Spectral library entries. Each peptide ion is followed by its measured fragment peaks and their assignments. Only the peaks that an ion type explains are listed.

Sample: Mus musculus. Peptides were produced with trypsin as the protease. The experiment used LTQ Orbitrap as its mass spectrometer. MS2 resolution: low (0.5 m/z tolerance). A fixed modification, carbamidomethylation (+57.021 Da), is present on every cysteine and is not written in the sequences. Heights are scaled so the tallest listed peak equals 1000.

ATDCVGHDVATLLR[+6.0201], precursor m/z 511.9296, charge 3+
(173.07,57) [b2]
(181.20,60) [y1]
(294.28,210) [y2]
(407.45,198) [y3]
(428.92,120) [b8++]
(469.35,302) [b9-H2O++]
(478.13,468) [b9++]
(485.61,139) [y9-H2O++]
(490.24,323) [y4-H2O]
(494.44,476) [y9++]
(529.20,54) [b5-H2O]
(547.21,76) [b5]
(561.37,97) [y5-H2O]
(564.33,144) [b11++]
(579.39,591) [y5]
(580.52,65) [y5 iso1]
(623.73,129) [y11++]
(681.30,1000) [y12++]
(723.01,142) [y13-H2O++]
(732.14,96) [y13++]
(955.39,114) [b9]
Confidence: firm

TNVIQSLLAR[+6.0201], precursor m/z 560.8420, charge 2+
(216.14,329) [b2]
(252.19,112) [y2]
(315.27,316) [b3]
(365.39,148) [y3]
(428.26,210) [b4]
(478.52,48) [y4]
(693.71,443) [y6]
(756.43,73) [b7]
(806.60,1000) [y7]
(851.54,95) [b8-H2O]
(869.61,155) [b8]
(905.78,255) [y8]
Confidence: firm